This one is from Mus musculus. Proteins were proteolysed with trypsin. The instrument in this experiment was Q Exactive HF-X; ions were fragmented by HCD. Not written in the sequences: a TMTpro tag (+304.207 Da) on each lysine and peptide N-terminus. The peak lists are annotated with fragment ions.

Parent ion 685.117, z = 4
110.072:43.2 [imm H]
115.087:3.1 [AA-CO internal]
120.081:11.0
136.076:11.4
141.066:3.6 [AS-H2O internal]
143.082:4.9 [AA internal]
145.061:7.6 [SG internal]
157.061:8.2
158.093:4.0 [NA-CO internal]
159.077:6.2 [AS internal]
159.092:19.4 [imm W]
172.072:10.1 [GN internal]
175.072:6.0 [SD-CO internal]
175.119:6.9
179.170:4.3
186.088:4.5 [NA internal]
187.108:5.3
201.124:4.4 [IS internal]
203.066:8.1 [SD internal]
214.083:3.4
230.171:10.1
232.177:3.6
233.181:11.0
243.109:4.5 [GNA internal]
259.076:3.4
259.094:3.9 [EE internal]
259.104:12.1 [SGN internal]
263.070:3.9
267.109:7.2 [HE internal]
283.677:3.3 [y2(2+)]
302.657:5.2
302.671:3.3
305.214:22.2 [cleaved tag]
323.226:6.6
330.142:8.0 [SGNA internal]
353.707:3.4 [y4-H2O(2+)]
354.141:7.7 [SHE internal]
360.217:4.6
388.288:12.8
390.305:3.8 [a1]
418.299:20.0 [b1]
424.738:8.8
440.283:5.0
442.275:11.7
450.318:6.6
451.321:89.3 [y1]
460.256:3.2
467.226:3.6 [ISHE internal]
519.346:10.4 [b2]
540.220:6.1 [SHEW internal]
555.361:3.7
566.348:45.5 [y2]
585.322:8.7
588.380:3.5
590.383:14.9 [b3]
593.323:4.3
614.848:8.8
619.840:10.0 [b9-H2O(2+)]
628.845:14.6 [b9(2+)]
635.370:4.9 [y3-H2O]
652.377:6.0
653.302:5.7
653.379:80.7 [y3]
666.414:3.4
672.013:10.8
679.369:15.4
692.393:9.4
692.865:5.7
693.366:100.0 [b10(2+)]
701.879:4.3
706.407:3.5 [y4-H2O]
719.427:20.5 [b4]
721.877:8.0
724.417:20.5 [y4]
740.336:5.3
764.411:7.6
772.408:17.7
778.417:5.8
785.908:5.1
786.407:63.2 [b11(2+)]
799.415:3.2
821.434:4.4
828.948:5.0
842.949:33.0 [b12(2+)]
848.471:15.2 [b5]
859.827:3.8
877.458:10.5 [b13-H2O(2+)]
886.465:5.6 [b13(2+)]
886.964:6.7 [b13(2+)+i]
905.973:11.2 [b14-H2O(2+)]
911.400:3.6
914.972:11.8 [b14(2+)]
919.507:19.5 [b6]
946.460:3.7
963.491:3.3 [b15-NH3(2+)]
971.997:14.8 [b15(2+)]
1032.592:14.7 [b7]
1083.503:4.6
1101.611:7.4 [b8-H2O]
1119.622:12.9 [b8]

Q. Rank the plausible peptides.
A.
- ITAEEAISHEWISGNAASDK | high, 99%

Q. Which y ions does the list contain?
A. y1, y2, y3 and y4.

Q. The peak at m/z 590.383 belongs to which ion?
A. The peak at m/z 590.383 comes from b3, that is, the first 3 residues (ITA), charge 1+.

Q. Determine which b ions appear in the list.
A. b1, b2, b3, b4, b5, b6, b7, b8, b9, b10, b11, b12, b13, b14 and b15.